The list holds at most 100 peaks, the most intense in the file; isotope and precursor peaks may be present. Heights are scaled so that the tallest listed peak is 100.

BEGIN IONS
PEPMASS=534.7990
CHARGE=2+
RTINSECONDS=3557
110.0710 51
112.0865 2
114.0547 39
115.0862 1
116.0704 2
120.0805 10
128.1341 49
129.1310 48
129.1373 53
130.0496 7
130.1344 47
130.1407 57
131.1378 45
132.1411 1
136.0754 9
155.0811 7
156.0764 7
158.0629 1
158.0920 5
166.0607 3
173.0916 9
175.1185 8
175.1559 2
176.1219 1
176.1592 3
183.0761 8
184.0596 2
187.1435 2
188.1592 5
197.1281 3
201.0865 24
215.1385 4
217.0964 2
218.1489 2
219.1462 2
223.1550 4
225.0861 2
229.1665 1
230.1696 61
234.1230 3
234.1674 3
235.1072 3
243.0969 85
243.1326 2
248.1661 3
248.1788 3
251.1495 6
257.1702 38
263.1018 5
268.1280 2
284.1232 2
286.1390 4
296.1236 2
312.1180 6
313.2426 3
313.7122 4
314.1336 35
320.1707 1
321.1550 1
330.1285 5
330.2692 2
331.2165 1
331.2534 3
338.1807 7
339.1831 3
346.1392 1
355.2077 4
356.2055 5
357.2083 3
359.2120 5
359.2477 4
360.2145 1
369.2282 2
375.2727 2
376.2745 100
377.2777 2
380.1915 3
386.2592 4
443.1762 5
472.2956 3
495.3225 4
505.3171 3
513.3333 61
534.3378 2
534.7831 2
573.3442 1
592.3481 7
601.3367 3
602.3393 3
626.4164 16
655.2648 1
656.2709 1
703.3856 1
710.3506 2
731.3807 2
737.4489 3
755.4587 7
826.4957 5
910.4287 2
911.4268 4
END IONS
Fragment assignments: {"110.0710": "immonium H", "114.0547": "b1+", "128.1341": "tag reporter", "129.1310": "tag reporter", "129.1373": "tag reporter", "130.1344": "tag reporter", "130.1407": "tag reporter", "131.1378": "tag reporter", "132.1411": "tag reporter isotope", "173.0916": "int(EA-CO)", "183.0761": "int(EA-H2O)", "201.0865": "int(EA)", "215.1385": "int(EL-CO)", "223.1550": "int(LH-CO)", "225.0861": "b2-H2O+", "230.1696": "intact tag", "243.0969": "b2+", "243.1326": "int(EL)", "251.1495": "int(LH)", "286.1390": "a3+", "296.1236": "b3-H2O+", "312.1180": "int(EAE-H2O)", "314.1336": "b3+", "330.1285": "int(EAE)", "359.2477": "y1-NH3+", "369.2282": "y4-H2O++", "376.2745": "y1+", "377.2777": "y1+ isotope", "380.1915": "int(ELH)", "443.1762": "b4+", "495.3225": "y2-H2O+", "513.3333": "y2+", "626.4164": "y3+", "737.4489": "y4-H2O+", "755.4587": "y4+", "826.4957": "y5+"}
Interpretation: [Acetyl]-AEAELHK[TMT6plex] [highly likely]; or [Acetyl]-AEAEIHK[TMT6plex] [less likely]
The sequence fits with Ile and with Leu.
Modifications: acetylation on the N-terminus and a TMT 6/10/11-plex tag on K7 | Formula: C44[13C]4H78N11[15N]O15 | Calculated monoisotopic mass: 1067.5814 Da | Precursor error: +1.9 ppm | Share of listed intensity explained: 79% | Backbone bonds with an ion: 6 of 6

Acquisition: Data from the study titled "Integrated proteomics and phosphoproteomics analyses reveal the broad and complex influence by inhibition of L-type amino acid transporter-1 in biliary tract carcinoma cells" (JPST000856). The origin of the sample is Homo sapiens. Sample conditions: strain: KKU-213; material: biliary tract cancer cells; extract: whole proteome. Digestion was done with trypsin. Instrument | Q Exactive.